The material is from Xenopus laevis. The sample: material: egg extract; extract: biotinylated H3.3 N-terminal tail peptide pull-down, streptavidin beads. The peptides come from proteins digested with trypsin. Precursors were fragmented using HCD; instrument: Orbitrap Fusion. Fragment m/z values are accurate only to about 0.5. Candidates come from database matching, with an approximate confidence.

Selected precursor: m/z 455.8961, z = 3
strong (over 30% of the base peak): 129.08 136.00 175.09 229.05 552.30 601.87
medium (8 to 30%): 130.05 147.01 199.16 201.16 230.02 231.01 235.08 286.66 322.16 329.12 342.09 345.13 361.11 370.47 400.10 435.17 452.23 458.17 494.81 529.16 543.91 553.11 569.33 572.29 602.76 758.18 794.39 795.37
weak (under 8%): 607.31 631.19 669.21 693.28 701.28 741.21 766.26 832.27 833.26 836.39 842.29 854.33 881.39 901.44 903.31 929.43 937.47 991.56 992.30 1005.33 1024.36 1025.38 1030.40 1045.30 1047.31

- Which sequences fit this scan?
  YVDRMEHIFR
Confidence: secure

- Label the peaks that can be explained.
  Y immonium = 136.00, y1 = 175.09, a2 = 235.08, y4 2+ = 286.66, y2 = 322.16, y3 = 435.17, y7 2+ = 494.81, y8 2+ = 552.30, y4 = 572.29, y9 2+ = 601.87, y5 = 701.28, b6 = 794.39, y6 = 832.27